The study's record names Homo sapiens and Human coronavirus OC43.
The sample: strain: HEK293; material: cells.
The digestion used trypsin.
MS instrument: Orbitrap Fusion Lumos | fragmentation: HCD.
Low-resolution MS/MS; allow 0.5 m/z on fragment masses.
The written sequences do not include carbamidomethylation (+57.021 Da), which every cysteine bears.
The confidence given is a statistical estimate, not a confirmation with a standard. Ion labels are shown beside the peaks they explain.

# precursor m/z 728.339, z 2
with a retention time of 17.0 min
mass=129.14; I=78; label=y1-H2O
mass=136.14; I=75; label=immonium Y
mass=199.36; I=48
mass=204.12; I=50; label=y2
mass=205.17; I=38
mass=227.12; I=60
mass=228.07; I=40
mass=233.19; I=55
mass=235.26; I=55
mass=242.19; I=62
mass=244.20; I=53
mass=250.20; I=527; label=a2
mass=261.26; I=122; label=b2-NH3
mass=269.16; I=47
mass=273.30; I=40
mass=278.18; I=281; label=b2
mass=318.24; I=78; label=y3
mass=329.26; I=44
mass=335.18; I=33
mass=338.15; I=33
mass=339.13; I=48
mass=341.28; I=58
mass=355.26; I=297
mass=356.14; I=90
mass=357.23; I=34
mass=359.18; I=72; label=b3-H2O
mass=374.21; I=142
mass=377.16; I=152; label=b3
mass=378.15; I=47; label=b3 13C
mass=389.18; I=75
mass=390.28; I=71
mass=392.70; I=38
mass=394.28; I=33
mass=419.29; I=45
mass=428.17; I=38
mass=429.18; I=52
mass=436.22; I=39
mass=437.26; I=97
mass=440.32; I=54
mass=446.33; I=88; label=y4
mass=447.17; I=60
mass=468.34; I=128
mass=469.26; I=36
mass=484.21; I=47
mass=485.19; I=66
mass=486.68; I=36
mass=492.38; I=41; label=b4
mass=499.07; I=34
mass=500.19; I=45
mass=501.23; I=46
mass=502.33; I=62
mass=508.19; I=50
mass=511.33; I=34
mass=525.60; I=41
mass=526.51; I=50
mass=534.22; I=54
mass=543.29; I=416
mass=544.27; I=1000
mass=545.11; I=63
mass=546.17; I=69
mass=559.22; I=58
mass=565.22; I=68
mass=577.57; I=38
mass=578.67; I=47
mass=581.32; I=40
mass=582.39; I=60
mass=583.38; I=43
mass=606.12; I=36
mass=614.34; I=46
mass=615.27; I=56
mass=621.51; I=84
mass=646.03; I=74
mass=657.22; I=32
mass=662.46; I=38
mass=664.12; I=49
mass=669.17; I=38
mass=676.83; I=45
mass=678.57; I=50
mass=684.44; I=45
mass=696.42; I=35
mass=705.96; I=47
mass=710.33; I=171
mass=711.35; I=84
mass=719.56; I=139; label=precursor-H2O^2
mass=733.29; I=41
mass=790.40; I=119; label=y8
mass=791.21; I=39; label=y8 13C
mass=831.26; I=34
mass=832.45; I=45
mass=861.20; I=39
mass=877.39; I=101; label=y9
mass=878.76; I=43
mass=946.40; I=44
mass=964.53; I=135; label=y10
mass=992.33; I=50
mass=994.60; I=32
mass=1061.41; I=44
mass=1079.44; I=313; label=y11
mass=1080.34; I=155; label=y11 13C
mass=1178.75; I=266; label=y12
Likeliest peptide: NYVDSSGSSLQNGK
Certainty: secure, 99%
Modified residues: none; Formula: C59H94N18O25; Theoretical neutral mass: 1454.6638 Da; Bond coverage: 8 of 13; Protein's organism: Homo sapiens